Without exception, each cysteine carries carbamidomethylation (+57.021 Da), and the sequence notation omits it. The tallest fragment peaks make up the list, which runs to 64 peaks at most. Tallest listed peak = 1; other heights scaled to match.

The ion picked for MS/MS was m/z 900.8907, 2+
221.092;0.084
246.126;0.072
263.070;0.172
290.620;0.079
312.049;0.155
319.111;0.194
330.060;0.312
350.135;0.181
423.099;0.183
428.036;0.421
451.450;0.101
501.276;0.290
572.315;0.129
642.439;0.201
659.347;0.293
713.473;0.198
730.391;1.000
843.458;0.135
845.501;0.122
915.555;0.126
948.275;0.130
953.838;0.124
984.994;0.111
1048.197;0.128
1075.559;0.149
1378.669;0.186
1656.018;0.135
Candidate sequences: {"M[Oxidation]DCSSECAMAGLLALR": "90%"}
Modified residues: oxidation on M1
Calculated mass: 1799.7674 Da
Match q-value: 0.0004
Matched peaks: [(642.439, "y6"), (713.473, "y7"), (915.555, "y9"), (1075.559, "y10"), (1378.669, "y13"), (263.070, "b2"), (423.099, "b3")]

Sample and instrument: Protein cleavage by trypsin.